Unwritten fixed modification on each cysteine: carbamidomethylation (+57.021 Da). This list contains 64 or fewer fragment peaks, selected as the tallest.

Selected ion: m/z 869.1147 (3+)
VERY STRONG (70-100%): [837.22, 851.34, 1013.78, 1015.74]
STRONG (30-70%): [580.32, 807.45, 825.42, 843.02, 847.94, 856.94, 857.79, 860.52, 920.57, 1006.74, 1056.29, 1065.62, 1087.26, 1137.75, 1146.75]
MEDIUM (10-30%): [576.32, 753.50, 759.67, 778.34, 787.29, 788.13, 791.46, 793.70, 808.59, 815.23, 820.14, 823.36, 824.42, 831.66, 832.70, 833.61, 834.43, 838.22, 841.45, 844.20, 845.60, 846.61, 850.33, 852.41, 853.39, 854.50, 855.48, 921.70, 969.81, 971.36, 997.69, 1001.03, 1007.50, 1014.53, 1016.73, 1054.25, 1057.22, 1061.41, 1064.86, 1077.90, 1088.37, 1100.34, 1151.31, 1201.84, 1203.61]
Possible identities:
- SLLYVYDDMPLFDLLNIFQTGK	0.90
PTMs: none
Molecular formula: C123H185N25O35S
Explained intensity: 27%
Measured neutral mass: 2604.322 Da
Order not shown by the fragments: S1-L3, Y4-V5, Y6-D7, D8-M9, P10-L14, N16-I17, G21-K22
Matched peaks: {"y5": 580.32, "y7": 807.45, "y8": 920.57, "y13^2": 753.50, "y17^2": 1015.74, "y19^2": 1146.75, "b5": 576.32, "b7": 854.50, "b17^2": 1013.78, "b18^2": 1087.26, "b19^2": 1151.31, "b20^2": 1201.84, "y7 iso1": 808.59, "y8 iso1": 921.70}

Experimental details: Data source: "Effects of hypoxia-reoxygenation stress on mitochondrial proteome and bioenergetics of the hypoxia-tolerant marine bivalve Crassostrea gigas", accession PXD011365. Origin (species): Magallana gigas. Enzyme used for proteolysis: trypsin. Expect fragment mass errors of up to 0.5 m/z.